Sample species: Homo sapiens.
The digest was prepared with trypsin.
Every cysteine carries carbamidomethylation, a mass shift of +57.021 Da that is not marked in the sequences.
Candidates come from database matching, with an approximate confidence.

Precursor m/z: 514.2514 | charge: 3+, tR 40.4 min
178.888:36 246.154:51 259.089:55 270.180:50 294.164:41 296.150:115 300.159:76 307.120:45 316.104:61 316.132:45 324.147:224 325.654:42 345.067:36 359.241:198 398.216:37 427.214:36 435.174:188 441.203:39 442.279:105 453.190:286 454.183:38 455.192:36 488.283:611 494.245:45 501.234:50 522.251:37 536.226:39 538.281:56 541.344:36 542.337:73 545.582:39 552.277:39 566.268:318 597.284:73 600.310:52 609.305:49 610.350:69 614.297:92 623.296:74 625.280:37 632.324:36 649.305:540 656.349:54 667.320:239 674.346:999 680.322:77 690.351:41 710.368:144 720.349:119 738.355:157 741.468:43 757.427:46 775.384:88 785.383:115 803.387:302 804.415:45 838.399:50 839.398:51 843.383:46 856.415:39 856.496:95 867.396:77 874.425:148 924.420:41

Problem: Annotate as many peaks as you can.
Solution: {"246.154": "y2", "359.241": "y3", "488.283": "y4", "674.346": "y6", "803.387": "y7", "874.425": "y8", "609.305": "y11 2+", "324.147": "b2", "453.190": "b3", "566.268": "b4", "667.320": "b5", "738.355": "b6", "867.396": "b7", "924.420": "b8", "300.159": "y5-H2O 2+", "785.383": "y7-H2O", "856.415": "y8-H2O", "435.174": "b3-H2O", "649.305": "b5-H2O", "720.349": "b6-H2O", "296.150": "a2", "538.281": "a4", "316.132": "int. WE"}

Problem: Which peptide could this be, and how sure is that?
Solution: HWELTAEGEEIAR, 99%

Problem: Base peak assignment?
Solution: The ion y6 gives the peak at m/z 674.346; it corresponds to the last 6 residues (GEEIAR), charge 1+.

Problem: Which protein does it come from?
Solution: Phenylalanine--tRNA ligase alpha subunit (FARSA, Q9Y285), residues 60 to 72.